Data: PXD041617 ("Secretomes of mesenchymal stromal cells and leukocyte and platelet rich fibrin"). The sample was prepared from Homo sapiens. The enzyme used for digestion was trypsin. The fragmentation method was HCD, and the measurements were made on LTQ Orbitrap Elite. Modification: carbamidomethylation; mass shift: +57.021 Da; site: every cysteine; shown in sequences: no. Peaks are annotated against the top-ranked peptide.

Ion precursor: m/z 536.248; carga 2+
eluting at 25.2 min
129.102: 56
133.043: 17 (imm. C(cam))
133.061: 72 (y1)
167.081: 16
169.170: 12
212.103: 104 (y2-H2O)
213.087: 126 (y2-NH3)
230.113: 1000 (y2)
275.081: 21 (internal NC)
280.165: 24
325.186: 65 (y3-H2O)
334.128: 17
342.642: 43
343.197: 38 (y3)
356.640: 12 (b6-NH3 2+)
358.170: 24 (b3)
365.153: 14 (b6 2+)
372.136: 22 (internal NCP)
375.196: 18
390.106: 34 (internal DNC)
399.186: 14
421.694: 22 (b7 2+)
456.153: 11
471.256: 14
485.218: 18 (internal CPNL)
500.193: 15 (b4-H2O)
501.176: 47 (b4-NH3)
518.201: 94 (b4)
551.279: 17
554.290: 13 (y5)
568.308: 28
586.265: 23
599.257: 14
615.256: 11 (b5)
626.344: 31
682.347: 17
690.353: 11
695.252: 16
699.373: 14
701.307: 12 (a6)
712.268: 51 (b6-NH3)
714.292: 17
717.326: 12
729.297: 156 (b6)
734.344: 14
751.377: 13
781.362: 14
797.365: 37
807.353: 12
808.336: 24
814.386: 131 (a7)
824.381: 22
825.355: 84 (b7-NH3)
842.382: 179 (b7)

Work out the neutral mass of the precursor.
Neutral mass: 1070.481 Da; formula: (m/z − 1.00728) × 2.

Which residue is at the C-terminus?
Asparagine, i.e. N.

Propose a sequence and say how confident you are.
KDNCPNLPN - confident, 99%